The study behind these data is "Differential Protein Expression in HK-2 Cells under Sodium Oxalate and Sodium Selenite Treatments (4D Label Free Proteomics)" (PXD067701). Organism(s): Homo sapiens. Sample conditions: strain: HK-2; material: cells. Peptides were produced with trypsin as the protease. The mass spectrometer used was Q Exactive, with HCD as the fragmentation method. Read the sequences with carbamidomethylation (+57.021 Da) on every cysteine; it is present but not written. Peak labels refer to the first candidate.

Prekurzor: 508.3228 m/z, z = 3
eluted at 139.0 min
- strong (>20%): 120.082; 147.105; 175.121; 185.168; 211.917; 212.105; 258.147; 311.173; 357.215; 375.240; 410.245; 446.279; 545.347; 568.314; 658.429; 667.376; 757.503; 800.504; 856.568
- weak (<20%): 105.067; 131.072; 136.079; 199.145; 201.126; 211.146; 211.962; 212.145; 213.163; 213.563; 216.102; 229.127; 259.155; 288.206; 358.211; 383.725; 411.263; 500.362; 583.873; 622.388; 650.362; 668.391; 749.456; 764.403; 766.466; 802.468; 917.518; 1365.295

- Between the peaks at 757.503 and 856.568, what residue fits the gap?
  A difference of 99.065 is observed; it matches valine (V), residue mass 99.068.

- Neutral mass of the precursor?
  Evaluating 3 × (m/z − 1.00728) gives 1521.947 Da.

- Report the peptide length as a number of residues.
  15 amino acid residues.

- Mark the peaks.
  175.121 is y1; 185.168 is LV-CO internal; 199.145 is VV internal; 201.126 is TV internal; 212.105 is PN internal; 213.163 is LV internal; 258.147 is b3; 311.173 is VPN internal; 357.215 is b4; 358.211 is y3-NH3; 375.240 is y3; 410.245 is VPNV internal; 446.279 is y4; 545.347 is y5; 568.314 is b6; 583.873 is y11 2+; 650.362 is b7-NH3; 658.429 is y6; 667.376 is b7; 757.503 is y7; 856.568 is y8

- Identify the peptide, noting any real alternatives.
  * SGLVPNVVVLVATVR (0.99)

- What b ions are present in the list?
  b3, b4, b6 and b7.

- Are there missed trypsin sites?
  Missed sites: 0.